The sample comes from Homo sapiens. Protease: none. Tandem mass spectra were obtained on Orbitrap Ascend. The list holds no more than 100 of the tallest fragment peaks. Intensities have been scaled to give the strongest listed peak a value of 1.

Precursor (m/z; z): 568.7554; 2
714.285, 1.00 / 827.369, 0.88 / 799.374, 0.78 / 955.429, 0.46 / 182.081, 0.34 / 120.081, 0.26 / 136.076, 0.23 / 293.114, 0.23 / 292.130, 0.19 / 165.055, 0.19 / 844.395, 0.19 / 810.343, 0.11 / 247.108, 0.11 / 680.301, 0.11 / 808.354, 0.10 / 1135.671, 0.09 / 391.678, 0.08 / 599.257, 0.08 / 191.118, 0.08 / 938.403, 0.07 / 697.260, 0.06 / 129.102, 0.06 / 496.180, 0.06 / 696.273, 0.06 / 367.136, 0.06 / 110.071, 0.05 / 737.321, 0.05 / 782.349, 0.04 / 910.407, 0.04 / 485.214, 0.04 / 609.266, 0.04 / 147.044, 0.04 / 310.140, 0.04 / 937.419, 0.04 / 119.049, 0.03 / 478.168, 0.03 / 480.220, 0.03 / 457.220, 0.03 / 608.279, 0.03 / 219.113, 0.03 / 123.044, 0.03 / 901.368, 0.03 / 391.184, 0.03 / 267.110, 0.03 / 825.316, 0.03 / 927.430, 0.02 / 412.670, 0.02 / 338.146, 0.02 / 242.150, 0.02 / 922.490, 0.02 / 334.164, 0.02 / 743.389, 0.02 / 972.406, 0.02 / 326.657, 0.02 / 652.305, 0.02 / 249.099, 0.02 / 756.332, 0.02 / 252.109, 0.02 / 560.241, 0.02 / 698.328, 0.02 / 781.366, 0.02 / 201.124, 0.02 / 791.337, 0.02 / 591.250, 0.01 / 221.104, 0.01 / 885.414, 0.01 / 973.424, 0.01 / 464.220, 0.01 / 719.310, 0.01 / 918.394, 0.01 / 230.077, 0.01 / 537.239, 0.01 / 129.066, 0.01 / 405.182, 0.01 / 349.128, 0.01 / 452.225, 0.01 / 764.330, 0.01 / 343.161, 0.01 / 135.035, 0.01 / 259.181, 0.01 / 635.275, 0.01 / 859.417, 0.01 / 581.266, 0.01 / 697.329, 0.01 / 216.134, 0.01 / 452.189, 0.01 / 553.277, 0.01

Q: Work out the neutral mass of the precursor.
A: Neutral mass = 2 × (m/z − 1.00728) = 1135.496 Da.

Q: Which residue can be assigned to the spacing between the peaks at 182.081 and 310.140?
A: The gap equals 128.059 and corresponds to glutamine (Q), which has a residue mass of 128.059.

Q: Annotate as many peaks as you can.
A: {"immonium H": 110.071, "immonium F": 120.081, "immonium Y": 136.076, "y1+": 182.081, "a2+": 191.118, "b2+": 219.113, "int. ND": 230.077, "int. LQ": 242.150, "int. EH-H2O": 249.099, "int. HN": 252.109, "int. EH": 267.110, "y2-H2O+": 292.130, "y2-NH3+": 293.114, "y2+": 310.140, "int. AEH": 338.146, "int. NDL": 343.161, "int. HND": 367.136, "b7-H2O++": 405.182, "int. AEHN": 452.189, "a4+": 457.220, "int. HNDL": 480.220, "b4+": 485.214, "int. EHND": 496.180, "precursor-NH3++": 560.241, "b5+": 599.257, "b6-H2O+": 696.273, "b6-NH3+": 697.260, "b6+": 714.285, "a7+": 799.374, "b7-NH3+": 810.343, "b7+": 827.369, "y7-NH3+": 901.368, "y7+": 918.394, "a8+": 927.430, "b8-H2O+": 937.419, "b8-NH3+": 938.403, "b8+": 955.429, "y8-NH3+": 972.406}

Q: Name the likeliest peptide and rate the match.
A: FAEHNDLQY (prob. 99%)

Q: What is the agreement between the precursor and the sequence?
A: Compared with the calculated m/z (568.7540), the error amounts to +2.5 ppm.